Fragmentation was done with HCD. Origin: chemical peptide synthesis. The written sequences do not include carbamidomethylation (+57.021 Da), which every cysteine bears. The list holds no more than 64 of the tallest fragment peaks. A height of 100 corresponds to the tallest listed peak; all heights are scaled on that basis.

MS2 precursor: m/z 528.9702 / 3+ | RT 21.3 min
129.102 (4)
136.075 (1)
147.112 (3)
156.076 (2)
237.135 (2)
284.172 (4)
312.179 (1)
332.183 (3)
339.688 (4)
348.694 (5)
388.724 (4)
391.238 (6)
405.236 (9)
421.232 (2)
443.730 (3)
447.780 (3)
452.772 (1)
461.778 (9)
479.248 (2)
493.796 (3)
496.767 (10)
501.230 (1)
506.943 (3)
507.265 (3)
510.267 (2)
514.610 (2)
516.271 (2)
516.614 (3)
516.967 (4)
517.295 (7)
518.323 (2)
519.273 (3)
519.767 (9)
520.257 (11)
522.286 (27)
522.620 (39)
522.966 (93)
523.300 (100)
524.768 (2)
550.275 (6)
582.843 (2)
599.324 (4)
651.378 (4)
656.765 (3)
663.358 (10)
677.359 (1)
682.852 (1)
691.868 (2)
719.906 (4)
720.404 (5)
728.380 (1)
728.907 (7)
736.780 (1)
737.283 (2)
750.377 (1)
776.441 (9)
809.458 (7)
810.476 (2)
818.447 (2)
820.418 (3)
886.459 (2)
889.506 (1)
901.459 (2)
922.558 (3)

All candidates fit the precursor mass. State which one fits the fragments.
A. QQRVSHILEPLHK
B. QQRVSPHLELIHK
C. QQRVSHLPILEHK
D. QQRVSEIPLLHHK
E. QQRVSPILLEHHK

QQRVSPILLEHHK, option E. For the b and y ions, the match counts are 7 for A, 7 for B, 6 for C, 9 for D and 19 for E.

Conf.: confident, 99%
Ions assigned: [(147.112, "y1"), (284.172, "y2"), (421.232, "y3"), (550.275, "y4"), (663.358, "y5"), (332.183, "y5++"), (776.441, "y6"), (388.724, "y6++"), (493.796, "y8++"), (599.324, "b5"), (348.694, "b6++"), (809.458, "b7"), (405.236, "b7++"), (922.558, "b8"), (461.778, "b8++"), (518.323, "b9++"), (582.843, "b10++"), (651.378, "b11++"), (719.906, "b12++"), (129.102, "y1-H2O"), (720.404, "y12-NH3++"), (339.688, "b6-H2O++"), (452.772, "b8-H2O++"), (522.966, "parent-H2O+++"), (523.300, "parent-NH3+++")]